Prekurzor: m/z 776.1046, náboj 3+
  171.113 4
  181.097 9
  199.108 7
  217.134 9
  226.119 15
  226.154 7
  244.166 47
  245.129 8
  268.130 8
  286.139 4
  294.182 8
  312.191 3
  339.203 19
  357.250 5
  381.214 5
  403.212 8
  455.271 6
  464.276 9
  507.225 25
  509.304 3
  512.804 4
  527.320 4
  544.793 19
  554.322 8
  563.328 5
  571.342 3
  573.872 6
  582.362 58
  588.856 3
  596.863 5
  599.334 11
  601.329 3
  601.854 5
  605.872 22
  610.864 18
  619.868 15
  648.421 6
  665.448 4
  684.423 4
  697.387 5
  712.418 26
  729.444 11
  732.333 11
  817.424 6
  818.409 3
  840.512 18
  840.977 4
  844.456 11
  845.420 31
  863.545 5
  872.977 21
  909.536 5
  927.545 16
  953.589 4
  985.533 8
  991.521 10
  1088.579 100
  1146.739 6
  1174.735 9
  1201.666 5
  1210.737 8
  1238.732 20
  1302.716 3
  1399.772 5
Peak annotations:
244.166  y2
357.250  y3
582.362  y5
697.387  y6
844.456  y7
991.521  y8
1088.579  y9
544.793  y9²⁺
1201.666  y10
601.329  y10²⁺
1302.716  y11
1399.772  y12
403.212  b3
599.334  b5
712.418  b6
840.512  b7
927.545  b8
464.276  b8²⁺
512.804  b9²⁺
563.328  b10²⁺
1238.732  b11
619.868  b11²⁺
872.977  b15²⁺
985.533  b17²⁺
226.154  y2-H2O
648.421  b6-CH4SO
863.545  b8-CH4SO
909.536  b8-H2O
455.271  b8-H2O²⁺
554.322  b10-H2O²⁺
1174.735  b11-CH4SO
610.864  b11-H2O²⁺
571.342  a5
684.423  a6
1210.737  a11
171.113  internal-PT-CO
181.097  internal-PT-H2O
199.108  internal-PT
217.134  internal-PF-CO
226.119  internal-PQ
245.129  internal-PF
268.130  internal-SPT-H2O
286.139  internal-SPT
294.182  internal-PTI-H2O
312.191  internal-PTI
339.203  internal-PQI
507.225  internal-PFFD
732.333  internal-PFFDPQ
Likeliest peptide: RVM(+15.99)PVLKSPTIPFFDPQIPK
Match probability: 99%
PTMs: oxidation on M3; Molecular formula: C110H176N26O27S; Monoisotopic mass: 2325.2919 Da; Precursor mass error: +0.0 ppm; Share of listed intensity explained: 84%; Backbone bonds with an ion: 14 of 19; Species: Homo sapiens; Neutral mass: 2325.292 Da; Order not fixed by the main ion series: R1-M3, P4-V5, P16-Q17, P19-K20

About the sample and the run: The specimen is from Homo sapiens. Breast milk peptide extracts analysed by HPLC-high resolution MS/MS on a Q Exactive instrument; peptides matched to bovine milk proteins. Recorded for this sample: material: breast milk. Ion dissociation was performed by HCD.